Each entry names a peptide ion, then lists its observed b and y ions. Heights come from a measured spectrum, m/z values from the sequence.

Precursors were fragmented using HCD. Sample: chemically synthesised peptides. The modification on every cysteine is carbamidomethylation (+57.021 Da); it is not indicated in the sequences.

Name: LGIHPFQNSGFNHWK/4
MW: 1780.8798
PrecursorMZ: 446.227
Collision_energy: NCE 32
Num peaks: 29
147.113 279 y1
171.113 189 b2
235.629 45 y3²⁺
292.651 30 y4²⁺
333.192 710 y2
366.185 120 y5²⁺
394.696 192 y6²⁺
421.256 161 b4
438.212 329 y7²⁺
454.551 106 y11³⁺
470.251 384 y3
495.233 161 y8²⁺
500.237 396 y12³⁺
518.309 36 b5
545.932 48 b14³⁺
556.939 233 y14³⁺
559.262 118 y9²⁺
584.294 322 y4
632.797 204 y10²⁺
665.377 63 b6
681.323 999 y11²⁺
731.362 253 y5
749.852 48 y12²⁺
788.384 677 y6
793.436 64 b7
875.416 407 y7
989.459 304 y8
1117.517 95 y9
1264.586 95 y10

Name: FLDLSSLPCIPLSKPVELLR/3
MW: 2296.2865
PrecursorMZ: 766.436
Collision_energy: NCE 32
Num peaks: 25
175.119 48 y1
261.160 275 b2
376.187 659 b3
401.287 28 y3
489.271 54 b4
576.361 197 y10²⁺
632.903 57 y11²⁺
663.335 19 b6
712.918 21 y12²⁺
726.451 234 y6
761.445 999 y13²⁺
776.419 13 b7
817.987 101 y14²⁺
854.546 48 y7
861.503 132 y15²⁺
905.019 228 y16²⁺
941.578 93 y8
961.561 66 y17²⁺
1019.074 155 y18²⁺
1033.502 10 b9
1054.662 31 y9
1151.715 899 y10
1264.799 60 y11
1424.829 36 y12
1521.882 226 y13

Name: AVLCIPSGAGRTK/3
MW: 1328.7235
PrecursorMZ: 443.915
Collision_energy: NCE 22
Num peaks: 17
147.113 4 y1
171.113 201 b2
284.197 31 b3
295.174 6 y6²⁺
338.690 3 y7²⁺
387.217 487 y8²⁺
443.759 164 y9²⁺
461.283 9 y4
523.774 296 y10²⁺
532.320 6 y5
557.312 8 b5
580.316 999 y11²⁺
589.342 18 y6
629.850 35 y12²⁺
676.374 19 y7
773.426 207 y8
886.510 20 y9

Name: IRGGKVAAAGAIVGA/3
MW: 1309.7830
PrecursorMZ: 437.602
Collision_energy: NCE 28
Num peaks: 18
147.076 926 y2
246.145 159 y3
270.192 49 b2
341.722 14 b7²⁺
377.240 34 b8²⁺
412.759 67 b9²⁺
441.269 141 b10²⁺
476.788 999 b11²⁺
512.330 81 b5
533.330 977 b12²⁺
582.864 83 b13²⁺
611.399 124 b6
682.436 88 b7
753.473 63 b8
824.510 33 b9
881.532 29 b10
952.569 75 b11
1065.653 34 b12

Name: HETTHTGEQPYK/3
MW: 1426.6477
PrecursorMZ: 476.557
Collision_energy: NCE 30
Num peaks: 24
147.113 296 y1
267.109 178 b2
303.635 236 b5²⁺
310.176 104 y2
354.159 182 b6²⁺
368.156 20 b3
382.670 57 b7²⁺
407.229 372 y3
411.703 61 y7²⁺
447.191 243 b8²⁺
469.204 128 b4
480.233 52 y8²⁺
511.220 999 b9²⁺
535.287 23 y4
559.747 99 b10²⁺
581.280 65 y10²⁺
606.263 95 b5
641.278 45 b11²⁺
645.802 58 y11²⁺
664.330 18 y5
721.352 289 y6
822.399 235 y7
893.375 66 b8
1021.433 116 b9

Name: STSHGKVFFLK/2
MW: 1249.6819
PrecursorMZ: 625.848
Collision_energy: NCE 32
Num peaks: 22
147.113 999 y1
189.087 189 b2
260.197 690 y2
407.265 325 y3
413.178 247 b4
422.719 70 b8²⁺
470.199 185 b5
488.292 917 y8²⁺
496.253 228 b9²⁺
531.808 787 y9²⁺
552.795 135 b10²⁺
582.332 228 y10²⁺
598.294 265 b6
653.402 177 y5
697.363 281 b7
781.497 115 y6
838.519 887 y7
844.431 321 b8
975.577 211 y8
991.500 442 b9
1062.609 223 y9
1104.584 356 b10

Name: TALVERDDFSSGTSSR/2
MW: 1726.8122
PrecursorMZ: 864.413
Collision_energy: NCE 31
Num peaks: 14
173.092 182 b2
175.119 184 y1
286.176 368 b3
385.245 72 b4
607.773 504 y11²⁺
670.388 66 b6
681.316 77 y7
785.415 239 b7
828.385 999 y8
900.442 889 b8
943.412 264 y9
1058.438 225 y10
1221.575 57 b11
1379.644 63 b13

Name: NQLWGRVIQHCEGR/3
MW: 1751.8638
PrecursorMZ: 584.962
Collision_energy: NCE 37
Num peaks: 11
175.119 243 y1
232.140 93 y2
243.109 256 b2
361.183 48 y3
521.214 217 y4
606.307 371 y10²⁺
658.273 162 y5
699.346 999 y11²⁺
755.888 709 y12²⁺
786.331 72 y6
819.918 80 y13²⁺

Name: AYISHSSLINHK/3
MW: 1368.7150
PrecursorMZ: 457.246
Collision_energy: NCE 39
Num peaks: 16
147.113 399 y1
235.108 334 b2
256.153 157 y4²⁺
284.172 806 y2
398.215 740 y3
468.257 439 y8²⁺
511.299 550 y4
511.773 341 y9²⁺
568.315 304 y10²⁺
572.283 29 b5
659.315 24 b6
711.415 434 y6
798.447 999 y7
859.431 41 b8
935.506 114 y8
1022.538 128 y9